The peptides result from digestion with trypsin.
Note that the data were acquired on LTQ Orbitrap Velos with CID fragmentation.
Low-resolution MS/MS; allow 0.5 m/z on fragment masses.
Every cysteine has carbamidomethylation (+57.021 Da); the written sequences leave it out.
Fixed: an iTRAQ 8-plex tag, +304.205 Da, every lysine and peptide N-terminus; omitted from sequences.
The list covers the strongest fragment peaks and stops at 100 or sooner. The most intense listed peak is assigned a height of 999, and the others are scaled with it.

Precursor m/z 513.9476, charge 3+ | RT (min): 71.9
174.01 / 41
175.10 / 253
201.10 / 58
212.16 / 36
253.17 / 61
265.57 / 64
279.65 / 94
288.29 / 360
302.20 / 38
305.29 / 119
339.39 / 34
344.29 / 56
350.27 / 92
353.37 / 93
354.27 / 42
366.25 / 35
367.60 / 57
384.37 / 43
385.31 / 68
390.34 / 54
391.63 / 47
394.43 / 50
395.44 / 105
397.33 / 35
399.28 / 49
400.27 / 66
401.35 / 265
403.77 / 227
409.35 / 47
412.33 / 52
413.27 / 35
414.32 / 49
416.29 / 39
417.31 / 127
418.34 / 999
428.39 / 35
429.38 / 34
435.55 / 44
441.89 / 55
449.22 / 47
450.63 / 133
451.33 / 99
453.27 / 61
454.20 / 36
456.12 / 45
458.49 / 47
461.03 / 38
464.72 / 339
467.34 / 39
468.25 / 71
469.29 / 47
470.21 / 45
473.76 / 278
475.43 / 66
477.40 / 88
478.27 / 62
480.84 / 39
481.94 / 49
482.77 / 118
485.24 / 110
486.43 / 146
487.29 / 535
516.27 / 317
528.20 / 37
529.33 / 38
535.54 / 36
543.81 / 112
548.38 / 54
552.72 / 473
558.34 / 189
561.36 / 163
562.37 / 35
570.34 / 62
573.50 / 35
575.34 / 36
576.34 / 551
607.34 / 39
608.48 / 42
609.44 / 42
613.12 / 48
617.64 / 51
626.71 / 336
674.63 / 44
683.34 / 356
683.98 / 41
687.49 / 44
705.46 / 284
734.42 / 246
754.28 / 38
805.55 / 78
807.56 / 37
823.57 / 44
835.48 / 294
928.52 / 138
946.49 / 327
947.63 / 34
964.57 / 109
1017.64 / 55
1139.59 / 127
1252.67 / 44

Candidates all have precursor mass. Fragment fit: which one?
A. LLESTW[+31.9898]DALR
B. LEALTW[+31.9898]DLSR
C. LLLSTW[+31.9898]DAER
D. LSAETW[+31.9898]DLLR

The peptide is LSAETW[+31.9898]DLLR (D).

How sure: fairly high, 90%
Fragment matches: 175.10 is y1, 288.29 is y2, 353.37 is b4(2+), 390.34 is a1, 401.35 is y3, 403.77 is b5(2+), 418.34 is b1 or y6(2+), 473.76 is y7-18(2+), 477.40 is a2, 482.77 is y7(2+), 487.29 is b2-18, 516.27 is y4, 548.38 is a3, 558.34 is b3-18, 561.36 is b7-18(2+), 570.34 is b7(2+), 576.34 is b3, 626.71 is b8(2+), 683.34 is b9(2+), 705.46 is b4, 734.42 is y5, 835.48 is y6, 964.57 is y7, 1139.59 is b7, 1252.67 is b8